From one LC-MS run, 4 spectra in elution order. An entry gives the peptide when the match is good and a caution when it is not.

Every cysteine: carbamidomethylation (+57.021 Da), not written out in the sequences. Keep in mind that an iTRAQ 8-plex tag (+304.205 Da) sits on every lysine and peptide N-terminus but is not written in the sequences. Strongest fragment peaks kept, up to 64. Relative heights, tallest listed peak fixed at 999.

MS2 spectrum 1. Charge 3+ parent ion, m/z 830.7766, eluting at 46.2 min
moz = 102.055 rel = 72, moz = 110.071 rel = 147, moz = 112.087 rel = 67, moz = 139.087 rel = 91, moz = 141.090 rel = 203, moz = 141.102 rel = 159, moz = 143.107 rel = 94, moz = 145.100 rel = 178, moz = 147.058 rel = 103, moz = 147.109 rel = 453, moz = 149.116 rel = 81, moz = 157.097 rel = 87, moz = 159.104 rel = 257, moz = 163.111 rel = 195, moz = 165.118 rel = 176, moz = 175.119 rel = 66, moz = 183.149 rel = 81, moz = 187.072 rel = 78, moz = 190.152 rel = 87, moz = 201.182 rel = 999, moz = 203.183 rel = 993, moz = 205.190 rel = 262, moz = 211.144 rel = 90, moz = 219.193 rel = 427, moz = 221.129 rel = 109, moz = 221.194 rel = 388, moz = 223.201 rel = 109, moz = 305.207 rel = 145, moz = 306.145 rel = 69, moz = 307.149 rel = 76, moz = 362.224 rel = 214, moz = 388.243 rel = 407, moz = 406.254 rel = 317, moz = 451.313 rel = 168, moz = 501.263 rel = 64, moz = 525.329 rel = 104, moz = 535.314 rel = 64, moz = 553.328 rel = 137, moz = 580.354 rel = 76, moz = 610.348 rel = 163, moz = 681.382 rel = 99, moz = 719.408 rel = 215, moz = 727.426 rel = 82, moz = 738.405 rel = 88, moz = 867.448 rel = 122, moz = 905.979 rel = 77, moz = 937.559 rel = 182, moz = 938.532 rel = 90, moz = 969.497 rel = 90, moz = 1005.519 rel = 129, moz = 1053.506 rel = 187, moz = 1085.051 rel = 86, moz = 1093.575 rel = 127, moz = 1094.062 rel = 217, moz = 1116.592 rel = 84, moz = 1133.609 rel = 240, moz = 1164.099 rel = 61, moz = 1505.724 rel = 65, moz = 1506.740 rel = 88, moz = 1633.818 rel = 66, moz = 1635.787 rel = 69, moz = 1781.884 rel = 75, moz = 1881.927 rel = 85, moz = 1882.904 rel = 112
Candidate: TFGAGEADCGLR[Methyl]PLFEK 85%
Mass error: -4.7 ppm
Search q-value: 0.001
Precursor neutral mass: 2489.308 Da
What each peak is:
moz = 102.055 rel = 72 assignment = imm E, moz = 110.071 rel = 147 assignment = unassigned, moz = 112.087 rel = 67 assignment = unassigned, moz = 139.087 rel = 91 assignment = unassigned, moz = 141.090 rel = 203 assignment = unassigned, moz = 141.102 rel = 159 assignment = unassigned, moz = 143.107 rel = 94 assignment = unassigned, moz = 145.100 rel = 178 assignment = unassigned, moz = 147.058 rel = 103 assignment = unassigned, moz = 147.109 rel = 453 assignment = unassigned, moz = 149.116 rel = 81 assignment = unassigned, moz = 157.097 rel = 87 assignment = unassigned, moz = 159.104 rel = 257 assignment = unassigned, moz = 163.111 rel = 195 assignment = unassigned, moz = 165.118 rel = 176 assignment = unassigned, moz = 175.119 rel = 66 assignment = unassigned, moz = 183.149 rel = 81 assignment = unassigned, moz = 187.072 rel = 78 assignment = unassigned, moz = 190.152 rel = 87 assignment = unassigned, moz = 201.182 rel = 999 assignment = unassigned, moz = 203.183 rel = 993 assignment = unassigned, moz = 205.190 rel = 262 assignment = unassigned, moz = 211.144 rel = 90 assignment = unassigned, moz = 219.193 rel = 427 assignment = unassigned, moz = 221.129 rel = 109 assignment = unassigned, moz = 221.194 rel = 388 assignment = unassigned, moz = 223.201 rel = 109 assignment = unassigned, moz = 305.207 rel = 145 assignment = unassigned, moz = 306.145 rel = 69 assignment = unassigned, moz = 307.149 rel = 76 assignment = unassigned, moz = 362.224 rel = 214 assignment = unassigned, moz = 388.243 rel = 407 assignment = unassigned, moz = 406.254 rel = 317 assignment = b1, moz = 451.313 rel = 168 assignment = y1, moz = 501.263 rel = 64 assignment = unassigned, moz = 525.329 rel = 104 assignment = a2, moz = 535.314 rel = 64 assignment = b2-H2O, moz = 553.328 rel = 137 assignment = b2, moz = 580.354 rel = 76 assignment = y2, moz = 610.348 rel = 163 assignment = b3, moz = 681.382 rel = 99 assignment = b4, moz = 719.408 rel = 215 assignment = y9^2+, moz = 727.426 rel = 82 assignment = y3, moz = 738.405 rel = 88 assignment = b5, moz = 867.448 rel = 122 assignment = b6, moz = 905.979 rel = 77 assignment = unassigned, moz = 937.559 rel = 182 assignment = y5, moz = 938.532 rel = 90 assignment = unassigned, moz = 969.497 rel = 90 assignment = y15^2+, moz = 1005.519 rel = 129 assignment = unassigned, moz = 1053.506 rel = 187 assignment = b8, moz = 1085.051 rel = 86 assignment = unassigned, moz = 1093.575 rel = 127 assignment = unassigned, moz = 1094.062 rel = 217 assignment = unassigned, moz = 1116.592 rel = 84 assignment = unassigned, moz = 1133.609 rel = 240 assignment = unassigned, moz = 1164.099 rel = 61 assignment = unassigned, moz = 1505.724 rel = 65 assignment = unassigned, moz = 1506.740 rel = 88 assignment = unassigned, moz = 1633.818 rel = 66 assignment = unassigned, moz = 1635.787 rel = 69 assignment = unassigned, moz = 1781.884 rel = 75 assignment = unassigned, moz = 1881.927 rel = 85 assignment = unassigned, moz = 1882.904 rel = 112 assignment = unassigned

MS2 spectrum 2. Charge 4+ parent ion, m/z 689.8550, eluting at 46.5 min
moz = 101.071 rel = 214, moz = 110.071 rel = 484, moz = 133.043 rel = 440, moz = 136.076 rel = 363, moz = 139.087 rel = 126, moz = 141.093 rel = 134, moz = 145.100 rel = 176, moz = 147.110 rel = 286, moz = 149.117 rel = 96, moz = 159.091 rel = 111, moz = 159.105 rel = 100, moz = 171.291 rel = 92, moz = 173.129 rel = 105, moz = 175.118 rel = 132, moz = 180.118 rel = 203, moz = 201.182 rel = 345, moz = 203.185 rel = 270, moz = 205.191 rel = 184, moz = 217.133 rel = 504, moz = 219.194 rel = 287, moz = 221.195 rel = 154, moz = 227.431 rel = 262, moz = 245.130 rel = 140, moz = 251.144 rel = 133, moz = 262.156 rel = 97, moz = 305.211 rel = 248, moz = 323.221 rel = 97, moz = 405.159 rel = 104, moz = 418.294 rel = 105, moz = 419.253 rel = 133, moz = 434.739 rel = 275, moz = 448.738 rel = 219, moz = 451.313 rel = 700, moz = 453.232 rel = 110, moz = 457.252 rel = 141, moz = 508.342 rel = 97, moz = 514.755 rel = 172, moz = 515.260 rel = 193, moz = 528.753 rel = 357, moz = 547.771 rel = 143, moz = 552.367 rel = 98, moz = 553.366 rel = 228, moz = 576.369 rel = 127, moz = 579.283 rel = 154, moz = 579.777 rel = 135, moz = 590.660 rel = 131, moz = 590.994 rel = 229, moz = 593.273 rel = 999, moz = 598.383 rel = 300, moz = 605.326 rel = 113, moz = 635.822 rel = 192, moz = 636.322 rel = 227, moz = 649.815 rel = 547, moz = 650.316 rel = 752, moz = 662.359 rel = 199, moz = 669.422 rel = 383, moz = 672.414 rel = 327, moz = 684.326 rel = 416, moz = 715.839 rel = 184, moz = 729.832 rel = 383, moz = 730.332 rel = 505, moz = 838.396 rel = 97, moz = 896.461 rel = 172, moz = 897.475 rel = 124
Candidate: no confident match
Precursor neutral mass: 2755.391 Da

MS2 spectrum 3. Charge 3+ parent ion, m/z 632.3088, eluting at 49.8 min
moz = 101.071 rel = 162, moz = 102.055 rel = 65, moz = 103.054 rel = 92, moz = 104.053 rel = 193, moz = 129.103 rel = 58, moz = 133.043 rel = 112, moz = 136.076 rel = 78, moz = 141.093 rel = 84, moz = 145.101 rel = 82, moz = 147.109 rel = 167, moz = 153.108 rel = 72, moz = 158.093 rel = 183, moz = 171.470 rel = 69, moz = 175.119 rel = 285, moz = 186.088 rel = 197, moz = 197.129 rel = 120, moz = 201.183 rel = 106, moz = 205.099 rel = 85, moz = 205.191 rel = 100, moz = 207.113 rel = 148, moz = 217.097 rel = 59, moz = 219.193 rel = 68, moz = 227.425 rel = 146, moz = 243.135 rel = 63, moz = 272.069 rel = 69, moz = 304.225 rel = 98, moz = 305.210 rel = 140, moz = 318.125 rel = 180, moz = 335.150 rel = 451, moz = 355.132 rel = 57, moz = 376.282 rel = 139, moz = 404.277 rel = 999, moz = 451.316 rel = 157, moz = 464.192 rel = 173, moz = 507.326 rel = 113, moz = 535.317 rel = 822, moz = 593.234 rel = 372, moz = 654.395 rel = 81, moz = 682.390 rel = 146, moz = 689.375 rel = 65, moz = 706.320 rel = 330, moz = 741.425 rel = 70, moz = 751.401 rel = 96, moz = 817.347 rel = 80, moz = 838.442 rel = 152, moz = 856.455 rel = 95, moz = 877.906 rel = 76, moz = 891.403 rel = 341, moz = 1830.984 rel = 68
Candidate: VMFSSFGQIEECR isolated at M+1 99%
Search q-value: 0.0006
Precursor neutral mass: 1893.905 Da (M+1 peak)
What each peak is:
moz = 101.071 rel = 162 assignment = imm Q, moz = 102.055 rel = 65 assignment = imm E, moz = 103.054 rel = 92 assignment = unassigned, moz = 104.053 rel = 193 assignment = imm M, moz = 129.103 rel = 58 assignment = unassigned, moz = 133.043 rel = 112 assignment = imm C(cam), moz = 136.076 rel = 78 assignment = unassigned, moz = 141.093 rel = 84 assignment = unassigned, moz = 145.101 rel = 82 assignment = unassigned, moz = 147.109 rel = 167 assignment = unassigned, moz = 153.108 rel = 72 assignment = unassigned, moz = 158.093 rel = 183 assignment = y1-NH3, moz = 171.470 rel = 69 assignment = unassigned, moz = 175.119 rel = 285 assignment = y1, moz = 186.088 rel = 197 assignment = int GQ, moz = 197.129 rel = 120 assignment = unassigned, moz = 201.183 rel = 106 assignment = unassigned, moz = 205.099 rel = 85 assignment = int FG, moz = 205.191 rel = 100 assignment = unassigned, moz = 207.113 rel = 148 assignment = unassigned, moz = 217.097 rel = 59 assignment = unassigned, moz = 219.193 rel = 68 assignment = unassigned, moz = 227.425 rel = 146 assignment = unassigned, moz = 243.135 rel = 63 assignment = int IE, moz = 272.069 rel = 69 assignment = unassigned, moz = 304.225 rel = 98 assignment = unassigned, moz = 305.210 rel = 140 assignment = cleaved tag, moz = 318.125 rel = 180 assignment = y2-NH3, moz = 335.150 rel = 451 assignment = y2, moz = 355.132 rel = 57 assignment = unassigned, moz = 376.282 rel = 139 assignment = a1, moz = 404.277 rel = 999 assignment = b1, moz = 451.316 rel = 157 assignment = unassigned, moz = 464.192 rel = 173 assignment = y3, moz = 507.326 rel = 113 assignment = a2, moz = 535.317 rel = 822 assignment = b2, moz = 593.234 rel = 372 assignment = y4, moz = 654.395 rel = 81 assignment = a3, moz = 682.390 rel = 146 assignment = b3, moz = 689.375 rel = 65 assignment = unassigned, moz = 706.320 rel = 330 assignment = y5, moz = 741.425 rel = 70 assignment = unassigned, moz = 751.401 rel = 96 assignment = unassigned, moz = 817.347 rel = 80 assignment = y6-NH3, moz = 838.442 rel = 152 assignment = b5-H2O, moz = 856.455 rel = 95 assignment = b5, moz = 877.906 rel = 76 assignment = unassigned, moz = 891.403 rel = 341 assignment = y7, moz = 1830.984 rel = 68 assignment = unassigned

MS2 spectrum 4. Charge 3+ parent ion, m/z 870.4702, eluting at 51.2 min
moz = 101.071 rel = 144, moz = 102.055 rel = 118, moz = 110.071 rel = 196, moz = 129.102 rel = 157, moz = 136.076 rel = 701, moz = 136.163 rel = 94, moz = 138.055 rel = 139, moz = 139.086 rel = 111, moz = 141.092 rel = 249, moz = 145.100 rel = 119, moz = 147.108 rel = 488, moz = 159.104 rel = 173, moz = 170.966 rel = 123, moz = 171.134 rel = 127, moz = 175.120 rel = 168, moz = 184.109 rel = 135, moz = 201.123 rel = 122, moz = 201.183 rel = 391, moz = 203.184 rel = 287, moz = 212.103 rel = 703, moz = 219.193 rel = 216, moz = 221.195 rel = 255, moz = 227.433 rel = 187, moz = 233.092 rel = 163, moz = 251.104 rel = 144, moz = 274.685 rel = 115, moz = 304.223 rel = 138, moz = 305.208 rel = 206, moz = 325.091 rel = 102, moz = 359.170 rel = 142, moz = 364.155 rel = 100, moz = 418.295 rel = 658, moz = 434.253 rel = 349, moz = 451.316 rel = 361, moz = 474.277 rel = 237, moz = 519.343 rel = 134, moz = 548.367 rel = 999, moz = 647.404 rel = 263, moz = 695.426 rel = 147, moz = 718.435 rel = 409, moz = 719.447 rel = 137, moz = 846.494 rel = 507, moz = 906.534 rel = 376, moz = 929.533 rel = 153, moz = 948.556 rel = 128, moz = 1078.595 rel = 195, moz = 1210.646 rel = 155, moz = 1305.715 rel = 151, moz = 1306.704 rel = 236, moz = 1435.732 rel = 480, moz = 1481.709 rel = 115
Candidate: LTQAQTFDYSEIPNFPK isolated at M+2 99%
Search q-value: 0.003
Protein: Purine nucleoside phosphorylase (LOC102176691, A0A452E3Q3)
Position in protein: 42-58
Organism: Capra hircus
Precursor neutral mass: 2608.389 Da (M+2 peak)
What each peak is:
moz = 101.071 rel = 144 assignment = imm Q, moz = 102.055 rel = 118 assignment = imm E, moz = 110.071 rel = 196 assignment = unassigned, moz = 129.102 rel = 157 assignment = unassigned, moz = 136.076 rel = 701 assignment = imm Y, moz = 136.163 rel = 94 assignment = unassigned, moz = 138.055 rel = 139 assignment = unassigned, moz = 139.086 rel = 111 assignment = unassigned, moz = 141.092 rel = 249 assignment = unassigned, moz = 145.100 rel = 119 assignment = unassigned, moz = 147.108 rel = 488 assignment = unassigned, moz = 159.104 rel = 173 assignment = unassigned, moz = 170.966 rel = 123 assignment = unassigned, moz = 171.134 rel = 127 assignment = unassigned, moz = 175.120 rel = 168 assignment = unassigned, moz = 184.109 rel = 135 assignment = unassigned, moz = 201.123 rel = 122 assignment = unassigned, moz = 201.183 rel = 391 assignment = unassigned, moz = 203.184 rel = 287 assignment = unassigned, moz = 212.103 rel = 703 assignment = unassigned, moz = 219.193 rel = 216 assignment = unassigned, moz = 221.195 rel = 255 assignment = unassigned, moz = 227.433 rel = 187 assignment = unassigned, moz = 233.092 rel = 163 assignment = unassigned, moz = 251.104 rel = 144 assignment = unassigned, moz = 274.685 rel = 115 assignment = y2^2+, moz = 304.223 rel = 138 assignment = unassigned, moz = 305.208 rel = 206 assignment = unassigned, moz = 325.091 rel = 102 assignment = unassigned, moz = 359.170 rel = 142 assignment = int PNF, moz = 364.155 rel = 100 assignment = unassigned, moz = 418.295 rel = 658 assignment = b1, moz = 434.253 rel = 349 assignment = unassigned, moz = 451.316 rel = 361 assignment = y1, moz = 474.277 rel = 237 assignment = unassigned, moz = 519.343 rel = 134 assignment = b2, moz = 548.367 rel = 999 assignment = y2, moz = 647.404 rel = 263 assignment = b3, moz = 695.426 rel = 147 assignment = y3, moz = 718.435 rel = 409 assignment = b4, moz = 719.447 rel = 137 assignment = unassigned, moz = 846.494 rel = 507 assignment = b5, moz = 906.534 rel = 376 assignment = y5, moz = 929.533 rel = 153 assignment = b6-H2O, moz = 948.556 rel = 128 assignment = unassigned, moz = 1078.595 rel = 195 assignment = unassigned, moz = 1210.646 rel = 155 assignment = unassigned, moz = 1305.715 rel = 151 assignment = unassigned, moz = 1306.704 rel = 236 assignment = unassigned, moz = 1435.732 rel = 480 assignment = unassigned, moz = 1481.709 rel = 115 assignment = unassigned

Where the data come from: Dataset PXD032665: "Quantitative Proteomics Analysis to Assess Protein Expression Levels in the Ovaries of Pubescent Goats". The sample derives from Capra hircus. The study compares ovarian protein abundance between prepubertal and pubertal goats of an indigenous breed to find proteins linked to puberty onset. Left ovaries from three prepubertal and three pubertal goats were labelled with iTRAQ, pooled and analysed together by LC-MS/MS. Recorded for this sample: strain: Anhui white goat; material: ovary; itraq mix: prepubertal and pubertal ovaries. Digest: trypsin. Instrument of acquisition: Q Exactive HF.